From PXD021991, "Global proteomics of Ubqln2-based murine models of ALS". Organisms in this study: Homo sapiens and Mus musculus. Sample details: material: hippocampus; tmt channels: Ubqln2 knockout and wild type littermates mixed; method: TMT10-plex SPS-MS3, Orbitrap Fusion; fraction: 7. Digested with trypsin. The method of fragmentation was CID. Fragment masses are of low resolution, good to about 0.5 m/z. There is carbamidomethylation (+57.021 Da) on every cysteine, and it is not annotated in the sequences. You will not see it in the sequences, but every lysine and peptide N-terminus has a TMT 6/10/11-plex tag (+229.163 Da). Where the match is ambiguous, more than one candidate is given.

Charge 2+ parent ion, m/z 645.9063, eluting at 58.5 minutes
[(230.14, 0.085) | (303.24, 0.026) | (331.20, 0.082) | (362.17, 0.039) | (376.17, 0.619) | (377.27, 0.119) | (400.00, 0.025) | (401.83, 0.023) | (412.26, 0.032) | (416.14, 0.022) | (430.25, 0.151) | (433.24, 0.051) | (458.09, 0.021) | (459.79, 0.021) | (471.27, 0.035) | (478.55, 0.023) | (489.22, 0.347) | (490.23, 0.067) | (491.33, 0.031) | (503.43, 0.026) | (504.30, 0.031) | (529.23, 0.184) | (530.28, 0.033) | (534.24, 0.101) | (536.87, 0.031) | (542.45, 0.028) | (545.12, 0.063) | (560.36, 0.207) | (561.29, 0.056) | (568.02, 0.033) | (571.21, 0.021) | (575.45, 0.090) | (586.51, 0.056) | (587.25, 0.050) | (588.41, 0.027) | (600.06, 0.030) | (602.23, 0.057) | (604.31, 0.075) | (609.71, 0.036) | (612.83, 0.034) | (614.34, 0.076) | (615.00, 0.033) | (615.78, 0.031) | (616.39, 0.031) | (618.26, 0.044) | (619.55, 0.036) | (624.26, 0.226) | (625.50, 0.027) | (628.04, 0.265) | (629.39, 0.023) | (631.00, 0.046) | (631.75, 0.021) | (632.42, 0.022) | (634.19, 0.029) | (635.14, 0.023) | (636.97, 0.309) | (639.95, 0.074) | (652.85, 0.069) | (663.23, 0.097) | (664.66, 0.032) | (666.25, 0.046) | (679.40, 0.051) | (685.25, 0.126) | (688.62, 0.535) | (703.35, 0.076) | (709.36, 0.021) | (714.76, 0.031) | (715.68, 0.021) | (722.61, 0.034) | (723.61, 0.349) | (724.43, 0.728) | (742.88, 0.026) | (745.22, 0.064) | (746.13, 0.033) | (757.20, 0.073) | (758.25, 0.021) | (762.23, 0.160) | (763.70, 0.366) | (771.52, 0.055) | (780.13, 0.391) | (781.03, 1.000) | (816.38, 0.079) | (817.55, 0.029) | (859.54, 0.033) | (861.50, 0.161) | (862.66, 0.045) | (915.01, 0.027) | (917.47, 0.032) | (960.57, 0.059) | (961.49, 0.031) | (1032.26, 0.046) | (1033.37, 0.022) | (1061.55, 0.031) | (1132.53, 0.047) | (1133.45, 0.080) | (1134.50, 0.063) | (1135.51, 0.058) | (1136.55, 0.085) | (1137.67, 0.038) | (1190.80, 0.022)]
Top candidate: TVVVETGK, near certain
Modified residues: only the fixed ones; Monoisotopic mass: 1289.7960 Da; Precursor mass error: +1.5 ppm; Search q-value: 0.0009; Protein match: TOX high mobility group box family member 4 (Tox4, Q8BU11); Protein positions: 200-207; Neutral mass: 1289.798 Da
Interpreted peaks:
mz,ion
331.20,b1
376.17,y1
377.27,y1 13C
412.26,b2-H2O
416.14,y2-NH3
430.25,b2
433.24,y2
529.23,b3
530.28,b3 13C
534.24,y3
636.97,parent-H2O++
663.23,y4
762.23,y5
861.50,y6
862.66,y6 13C
960.57,y7
961.49,y7 13C